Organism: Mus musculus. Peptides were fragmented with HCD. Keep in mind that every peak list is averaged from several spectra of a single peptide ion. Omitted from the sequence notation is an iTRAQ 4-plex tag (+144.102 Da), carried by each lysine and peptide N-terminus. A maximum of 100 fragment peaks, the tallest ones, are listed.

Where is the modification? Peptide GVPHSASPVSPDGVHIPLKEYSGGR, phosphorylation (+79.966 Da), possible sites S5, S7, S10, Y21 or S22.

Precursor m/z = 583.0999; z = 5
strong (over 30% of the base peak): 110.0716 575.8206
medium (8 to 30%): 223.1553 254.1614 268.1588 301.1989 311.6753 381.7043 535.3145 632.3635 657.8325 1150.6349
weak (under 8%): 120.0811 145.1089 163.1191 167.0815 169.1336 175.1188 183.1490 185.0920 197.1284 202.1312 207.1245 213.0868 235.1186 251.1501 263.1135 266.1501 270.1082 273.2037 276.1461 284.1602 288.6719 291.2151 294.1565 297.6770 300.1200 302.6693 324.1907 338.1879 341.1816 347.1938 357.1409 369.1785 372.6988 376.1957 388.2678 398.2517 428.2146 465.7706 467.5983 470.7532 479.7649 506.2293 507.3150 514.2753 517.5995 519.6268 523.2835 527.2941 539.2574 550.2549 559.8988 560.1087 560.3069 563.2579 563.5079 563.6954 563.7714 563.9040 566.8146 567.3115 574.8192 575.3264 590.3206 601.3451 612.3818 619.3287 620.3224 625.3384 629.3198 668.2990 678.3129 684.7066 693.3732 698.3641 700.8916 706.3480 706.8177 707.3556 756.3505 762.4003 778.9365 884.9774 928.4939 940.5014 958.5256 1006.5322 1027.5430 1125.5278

Evidence: b5++ at 311.6753, b6++ at 347.1938 and b6 at 693.3732. Fits S7. Does not fit S5. Ion(s) y16+++ at 619.3287, y18+++ at 684.7066 and y16++ at 928.4939: match for S7, no match for S10. Judged by y9++ at 575.8206, y10++ at 632.3635 and y9 at 1150.6349, the fit is to S7 and not to Y21. The answer is S7, corresponding to GVPHSAS[+79.9663]PVSPDGVHIPLKEYSGGR.

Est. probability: 0.95
Ions assigned:
- 110.0716: imm H
- 145.1089: cleaved tag
- 167.0815: SP-H2O internal
- 169.1336: VP-CO internal
- 175.1188: y1
- 185.0920: SP internal
- 197.1284: VP internal
- 202.1312: b1
- 207.1245: PH-CO internal
- 213.0868: PD internal
- 223.1553: HI-CO internal
- 235.1186: PH internal
- 251.1501: HI internal
- 266.1501: PVS-H2O internal
- 268.1588: b4++
- 270.1082: PDG internal
- 273.2037: a2
- 284.1602: PVS internal
- 294.1565: GVH internal
- 300.1200: SPD internal
- 301.1989: b2
- 302.6693: b5-H2O++
- 311.6753: b5++
- 338.1879: b6-H2O++
- 347.1938: b6++
- 357.1409: SPDG internal
- 369.1785: PDGV internal
- 376.1957: y4
- 381.7043: b7-H3PO4++
- 398.2517: b3
- 467.5983: y11+++
- 470.7532: y7++
- 479.7649: b9-H3PO4++
- 506.2293: PDGVH internal
- 507.3150: a4
- 519.6268: y13+++
- 523.2835: b10-H3PO4++
- 527.2941: y8++
- 535.3145: b4
- 539.2574: y5
- 550.2549: b15+++
- 563.5079: precursor-H3PO4^5
- 566.8146: y9-H2O++
- 567.3115: y9-NH3++
- 575.8206: y9++
- 590.3206: y15+++
- 612.3818: PLKE internal
- 619.3287: y16+++
- 629.3198: b12-H3PO4++
- 632.3635: y10++
- 657.8325: b13-H3PO4++
- 668.2990: y6
- 678.3129: b12++
- 684.7066: y18+++
- 693.3732: b6
- 700.8916: y11++
- 706.8177: b13++
- 756.3505: b14++
- 762.4003: b7-H3PO4
- 778.9365: y13++
- 884.9774: y15++
- 928.4939: y16++
- 940.5014: y7
- 958.5256: b9-H3PO4
- 1125.5278: b10-H2O
- 1150.6349: y9